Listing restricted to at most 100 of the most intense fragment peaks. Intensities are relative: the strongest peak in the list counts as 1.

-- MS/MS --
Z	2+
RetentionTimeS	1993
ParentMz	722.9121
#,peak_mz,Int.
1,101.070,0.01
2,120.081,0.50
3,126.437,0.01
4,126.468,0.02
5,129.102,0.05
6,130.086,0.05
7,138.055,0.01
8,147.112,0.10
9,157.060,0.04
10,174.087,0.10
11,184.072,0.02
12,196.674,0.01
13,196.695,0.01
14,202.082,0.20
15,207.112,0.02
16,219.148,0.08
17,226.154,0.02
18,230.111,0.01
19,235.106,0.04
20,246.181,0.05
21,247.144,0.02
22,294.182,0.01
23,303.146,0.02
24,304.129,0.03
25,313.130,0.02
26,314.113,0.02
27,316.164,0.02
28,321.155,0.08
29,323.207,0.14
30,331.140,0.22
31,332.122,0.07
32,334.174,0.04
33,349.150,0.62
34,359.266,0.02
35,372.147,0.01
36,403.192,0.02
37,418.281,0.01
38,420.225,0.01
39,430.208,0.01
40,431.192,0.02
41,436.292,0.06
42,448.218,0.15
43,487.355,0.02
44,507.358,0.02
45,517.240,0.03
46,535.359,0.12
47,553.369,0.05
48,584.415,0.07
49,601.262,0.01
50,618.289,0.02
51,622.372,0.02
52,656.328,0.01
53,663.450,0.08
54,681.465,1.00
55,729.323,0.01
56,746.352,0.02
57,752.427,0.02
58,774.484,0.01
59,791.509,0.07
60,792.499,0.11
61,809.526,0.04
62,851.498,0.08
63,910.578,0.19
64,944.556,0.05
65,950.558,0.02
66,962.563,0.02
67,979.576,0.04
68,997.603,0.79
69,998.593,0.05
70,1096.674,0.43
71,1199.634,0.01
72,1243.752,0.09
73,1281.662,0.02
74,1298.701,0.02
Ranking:
* NSFVSTQPPKLVK | near certain
PTMs: none; Monoisotopic mass: 1443.8086 Da; Precursor error: +0.7 ppm; Share of listed intensity explained: 88%; Bond coverage: 11 of 12; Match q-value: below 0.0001
Identified fragments: 101.07 imm(Q), 120.08 imm(F), 129.10 y1-H2O, 130.09 y1-NH3, 147.11 y1, 174.09 a2, 184.07 b2-H2O, 202.08 b2, 207.11 int. SF-CO, 219.15 int. FV-CO, 226.15 int. PK, 230.11 int. TQ, 235.11 int. SF, 246.18 y2, 247.14 int. FV, 316.16 int. SFV-H2O, 321.16 a3, 323.21 int. PPK, 331.14 b3-H2O, 332.12 b3-NH3, 334.17 int. SFV, 349.15 b3, 359.27 y3, 420.23 a4, 430.21 b4-H2O, 431.19 b4-NH3, 436.29 int. PPKL, 448.22 b4, 487.36 y4, 517.24 b5-H2O, 535.36 int. PPKLV, 584.42 y5, 618.29 b6-H2O, 622.37 y11²⁺, 681.47 y6, 746.35 b7-H2O, 792.50 y7-NH3, 809.53 y7, 910.58 y8, 997.60 y9, 1096.67 y10, 1199.63 b11, 1243.75 y11, 1298.70 b12

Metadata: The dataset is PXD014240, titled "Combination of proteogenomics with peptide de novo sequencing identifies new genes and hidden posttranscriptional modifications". Species: Sordaria macrospora. Conditions of this sample: strain: R19027 (wild type); genotype: wild type; genome: PRJNA391581; material: mycelium; time: 7 days; medium: BMM liquid medium; method: trypsin digestion, pH 8. Proteolytic enzyme: trypsin.